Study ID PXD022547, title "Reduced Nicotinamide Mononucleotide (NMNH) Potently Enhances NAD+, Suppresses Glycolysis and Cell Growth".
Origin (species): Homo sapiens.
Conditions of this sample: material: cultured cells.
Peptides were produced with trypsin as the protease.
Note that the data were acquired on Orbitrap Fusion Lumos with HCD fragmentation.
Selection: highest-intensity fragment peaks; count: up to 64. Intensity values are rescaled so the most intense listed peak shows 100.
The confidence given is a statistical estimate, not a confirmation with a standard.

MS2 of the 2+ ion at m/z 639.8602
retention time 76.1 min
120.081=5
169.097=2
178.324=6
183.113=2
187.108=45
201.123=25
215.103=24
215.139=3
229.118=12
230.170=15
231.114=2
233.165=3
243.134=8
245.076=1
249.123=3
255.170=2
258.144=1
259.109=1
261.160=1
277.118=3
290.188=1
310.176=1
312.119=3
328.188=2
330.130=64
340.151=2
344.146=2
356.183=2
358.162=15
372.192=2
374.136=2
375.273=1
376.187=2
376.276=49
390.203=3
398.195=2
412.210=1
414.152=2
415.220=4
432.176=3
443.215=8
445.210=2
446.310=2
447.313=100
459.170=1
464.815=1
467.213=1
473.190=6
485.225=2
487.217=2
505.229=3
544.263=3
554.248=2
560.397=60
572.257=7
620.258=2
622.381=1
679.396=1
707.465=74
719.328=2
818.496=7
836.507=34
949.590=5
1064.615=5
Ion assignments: [(376.276, "y1"), (447.313, "y2"), (560.397, "y3"), (707.465, "y4"), (836.507, "y5"), (949.590, "y6"), (1064.615, "y7"), (215.103, "b2"), (330.130, "b3"), (443.215, "b4"), (572.257, "b5"), (719.328, "b6"), (818.496, "y5-H2O"), (312.119, "b3-H2O"), (554.248, "b5-H2O"), (187.108, "a2"), (415.220, "a4"), (544.263, "a5"), (201.123, "internal-DL-CO"), (215.139, "internal-LE-CO"), (229.118, "internal-DL"), (233.165, "internal-FL-CO"), (243.134, "internal-LE"), (249.123, "internal-EF-CO"), (259.109, "internal-EF-H2O"), (261.160, "internal-FL"), (277.118, "internal-EF"), (328.188, "internal-VDL"), (340.151, "internal-DLE-H2O"), (358.162, "internal-DLE"), (372.192, "internal-LEF-H2O"), (390.203, "internal-LEF"), (505.229, "internal-DLEF"), (120.081, "imm F"), (230.170, "intact tag")]
Best hit: DVDLEFLAK(+229.16) (prob. 99%)
Mods: a TMT 6/10/11-plex tag on K9
Explained intensity: 92%
Bonds covered: 7 of 8
Source protein: Transitional endoplasmic reticulum ATPase (VCP, P55072)
Species: Homo sapiens